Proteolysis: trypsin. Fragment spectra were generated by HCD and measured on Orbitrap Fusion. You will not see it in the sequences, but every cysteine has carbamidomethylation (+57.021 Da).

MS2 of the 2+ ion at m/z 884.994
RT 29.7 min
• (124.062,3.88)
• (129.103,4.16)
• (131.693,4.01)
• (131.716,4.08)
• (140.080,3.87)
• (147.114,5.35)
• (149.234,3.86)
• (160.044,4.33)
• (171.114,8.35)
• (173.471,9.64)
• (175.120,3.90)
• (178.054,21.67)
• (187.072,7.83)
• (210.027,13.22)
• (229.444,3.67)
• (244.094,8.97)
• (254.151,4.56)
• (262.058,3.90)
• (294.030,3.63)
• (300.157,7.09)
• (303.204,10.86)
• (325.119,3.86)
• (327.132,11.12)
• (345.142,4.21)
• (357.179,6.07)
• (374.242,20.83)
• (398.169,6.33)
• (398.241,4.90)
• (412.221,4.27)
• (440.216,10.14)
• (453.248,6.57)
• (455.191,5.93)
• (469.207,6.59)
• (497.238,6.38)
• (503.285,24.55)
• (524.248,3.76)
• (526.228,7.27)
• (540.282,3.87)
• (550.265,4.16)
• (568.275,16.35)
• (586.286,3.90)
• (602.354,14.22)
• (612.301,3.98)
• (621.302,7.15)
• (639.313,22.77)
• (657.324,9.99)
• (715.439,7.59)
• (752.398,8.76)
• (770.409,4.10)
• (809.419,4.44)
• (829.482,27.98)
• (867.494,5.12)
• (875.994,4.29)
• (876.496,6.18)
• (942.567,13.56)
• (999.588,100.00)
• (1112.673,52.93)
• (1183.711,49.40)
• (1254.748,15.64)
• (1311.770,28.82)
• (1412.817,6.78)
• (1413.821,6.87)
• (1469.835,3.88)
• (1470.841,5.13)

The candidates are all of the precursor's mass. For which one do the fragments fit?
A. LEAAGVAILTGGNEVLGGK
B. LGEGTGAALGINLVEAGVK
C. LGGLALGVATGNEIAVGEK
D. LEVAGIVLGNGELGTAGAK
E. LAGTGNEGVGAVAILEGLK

Candidate B. Matches (b and y ions) = 3 for A, 21 for B, 3 for C, 1 for D and 1 for E.

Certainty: almost certain, 99%
Annotated peaks: y1+ +K 147.114, y3+ +GV 303.204, y4+ +A 374.242, y5+ +E 503.285, y6+ +V 602.354, y7+ +L 715.439, y8+ +N 829.482, y9+ +I 942.567, y10+ +G 999.588, y11+ +L 1112.673, y12+ +A 1183.711, y13+ +A 1254.748, y14+ +G 1311.770, y15+ +T 1412.817, y16+ +G 1469.835, b2+ +LG 171.114, b3+ +E 300.157, b4+ +G 357.179, b7+ +TGA 586.286, b8+ +A 657.324, b9+ +L 770.409, y1-H2O+ 129.103, b5-H2O+ 440.216, b6-H2O+ 497.238, b7-H2O+ 568.275, b8-H2O+ 639.313, b9-H2O+ 752.398, b10-H2O+ 809.419, prec-H2O++ 875.994, int GE 187.072, int GEG 244.094, int GEGT 345.142, int LGIN 398.241, prec-H2O++ iso1 876.496, y15+ iso1 1413.821, y16+ iso1 1470.841